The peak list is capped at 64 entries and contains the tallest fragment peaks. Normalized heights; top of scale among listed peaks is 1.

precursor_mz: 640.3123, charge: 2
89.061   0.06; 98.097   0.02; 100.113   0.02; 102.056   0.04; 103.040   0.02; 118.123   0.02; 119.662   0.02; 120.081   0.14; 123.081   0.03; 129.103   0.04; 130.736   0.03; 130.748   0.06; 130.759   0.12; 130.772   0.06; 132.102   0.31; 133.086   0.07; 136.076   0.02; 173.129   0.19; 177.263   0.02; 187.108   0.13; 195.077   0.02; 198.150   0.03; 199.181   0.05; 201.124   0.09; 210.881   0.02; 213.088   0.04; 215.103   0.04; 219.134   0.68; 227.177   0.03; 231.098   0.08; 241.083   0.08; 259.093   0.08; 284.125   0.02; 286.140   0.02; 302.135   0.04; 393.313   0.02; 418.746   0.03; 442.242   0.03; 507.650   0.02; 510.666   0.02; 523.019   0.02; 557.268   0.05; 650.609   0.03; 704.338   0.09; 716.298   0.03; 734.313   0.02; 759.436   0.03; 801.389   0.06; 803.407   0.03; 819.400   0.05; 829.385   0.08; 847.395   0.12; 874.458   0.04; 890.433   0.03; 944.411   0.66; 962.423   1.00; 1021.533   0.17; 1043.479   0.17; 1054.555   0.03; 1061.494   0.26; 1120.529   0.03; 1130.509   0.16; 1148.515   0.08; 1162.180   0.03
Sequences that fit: {"EEFDRGIDVSL": 0.99}
Modifications: none | Mass error: +0.7 ppm | Intensity explained: 76% | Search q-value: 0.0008 | Species: Homo sapiens | Neutral mass: 1278.610 Da
Interpreted peaks: 102.06 a1+, 120.08 imm. F, 132.10 y1+, 187.11 int. VS, 201.12 y2-H2O+, 215.10 int. DV, 219.13 y2+, 231.10 a2+, 241.08 b2-H2O+, 259.09 b2+, 284.13 int. DVS-H2O, 286.14 int. GID, 302.14 int. DVS, 442.24 int. DRGI, 716.30 b6-H2O+, 734.31 b6+, 759.44 y7+, 819.40 a7+, 829.39 b7-H2O+, 847.40 b7+, 874.46 y8+, 944.41 b8-H2O+, 962.42 b8+, 1021.53 y9+, 1043.48 b9-H2O+, 1061.49 b9+, 1120.53 a10+, 1130.51 b10-H2O+, 1148.52 b10+

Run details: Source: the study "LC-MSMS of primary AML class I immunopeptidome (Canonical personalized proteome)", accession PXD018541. The sample was taken from Homo sapiens. Sample details: material: leukemic blasts; clinical group: acute myeloid leukemia; extract: MHC class I peptides. Proteolytic digestion was not part of the sample preparation. Acquisition instrument: Q Exactive HF.